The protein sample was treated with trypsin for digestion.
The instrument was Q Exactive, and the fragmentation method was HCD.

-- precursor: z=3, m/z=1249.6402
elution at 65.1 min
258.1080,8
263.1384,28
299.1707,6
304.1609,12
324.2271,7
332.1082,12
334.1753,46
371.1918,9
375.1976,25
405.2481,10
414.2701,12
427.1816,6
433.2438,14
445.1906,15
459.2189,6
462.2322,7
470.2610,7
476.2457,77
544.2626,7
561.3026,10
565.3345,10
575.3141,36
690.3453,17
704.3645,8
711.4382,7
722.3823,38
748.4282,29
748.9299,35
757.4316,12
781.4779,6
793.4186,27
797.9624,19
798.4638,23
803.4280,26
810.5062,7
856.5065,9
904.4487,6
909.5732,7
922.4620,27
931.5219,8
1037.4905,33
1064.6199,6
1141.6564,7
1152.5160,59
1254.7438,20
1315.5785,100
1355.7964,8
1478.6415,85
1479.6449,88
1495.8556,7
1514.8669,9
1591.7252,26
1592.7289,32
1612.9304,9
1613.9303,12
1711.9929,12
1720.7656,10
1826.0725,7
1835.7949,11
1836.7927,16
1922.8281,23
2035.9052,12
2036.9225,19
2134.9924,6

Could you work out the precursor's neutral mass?
3745.899 Da, calculated as (m/z − 1.00728) × 3.

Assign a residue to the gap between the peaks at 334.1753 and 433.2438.
Observed difference: 99.0685. Matching residue: valine (V). Residue mass: 99.0684.

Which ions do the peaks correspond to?
mz,ion
304.1609,y2
375.1976,y3
476.2457,y4
575.3141,y5
722.3823,y6
793.4186,y7
922.4620,y8
1037.4905,y9
1152.5160,y10
1315.5785,y11
1478.6415,y12
1591.7252,y13
1720.7656,y14
1835.7949,y15
1922.8281,y16
2035.9052,y17
2134.9924,y18
263.1384,b2
334.1753,b3
433.2438,b4
561.3026,b5
690.3453,b6
803.4280,b7
931.5219,b8
1141.6564,b10
1254.7438,b11
1355.7964,b12
757.4316,b14^2
1612.9304,b15
1711.9929,b16
856.5065,b16^2
459.2189,y4-NH3
904.4487,y8-H2O
1495.8556,b14-H2O
748.4282,b14-H2O^2
797.9624,b15-H2O^2
405.2481,a4
258.1080,internal QE
299.1707,internal AVQ
324.2271,internal PLI
332.1082,internal SDE
371.1918,internal QEL
445.1906,internal LSDE
462.2322,internal YAVQ
470.2610,internal VQEL
748.9299,b14-H2O^2 iso1
798.4638,b15-H2O^2 iso1
1479.6449,y12 iso1
1592.7289,y13 iso1
1613.9303,b15 iso1
1836.7927,y15 iso1
2036.9225,y17 iso1

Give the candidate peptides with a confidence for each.
VYAVQELKPLITGTVVLSDELYYDDEAFVTAER [99%]

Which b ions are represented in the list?
b2, b3, b4, b5, b6, b7, b8, b10, b11, b12, b14, b15 and b16.

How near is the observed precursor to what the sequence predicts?
The m/z should be 1249.6399 in theory, so the error is +0.2 ppm.

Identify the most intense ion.
It is y11 at m/z 1315.5785: the last 11 residues (YDDEAFVTAER), charge 1+.

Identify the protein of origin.
N(4)-bis(aminopropyl)spermidine synthase (bpsA, B5Y8E1, Coprothermobacter proteolyticus), residues 312 to 344.